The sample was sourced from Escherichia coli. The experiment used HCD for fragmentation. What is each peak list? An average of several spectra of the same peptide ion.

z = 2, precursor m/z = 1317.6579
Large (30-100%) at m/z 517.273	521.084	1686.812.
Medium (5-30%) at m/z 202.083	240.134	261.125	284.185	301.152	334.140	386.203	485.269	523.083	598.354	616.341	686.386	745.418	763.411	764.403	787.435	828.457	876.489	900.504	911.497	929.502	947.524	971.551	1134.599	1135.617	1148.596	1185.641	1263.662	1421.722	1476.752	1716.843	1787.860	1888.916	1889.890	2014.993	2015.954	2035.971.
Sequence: EKQVLFTTPYYDN(deam)SALFVGQQGK
Certainty: highly likely, 90%
Modifications: deamidation on N13
Explained intensity: 30%
Protein's organism: Escherichia coli
Order not fixed by the main ion series: E1-Q3, P9-A15, G19-K23
Ion assignments: {"517.27": "y5", "616.34": "y6", "763.41": "y7", "386.20": "b3", "947.52": "b8", "1889.89": "y17", "240.13": "b2-18", "876.49": "y8", "598.35": "b5", "745.42": "b6", "764.40": "y7+i", "828.46": "b7-18", "929.50": "b8-18", "485.27": "b4"}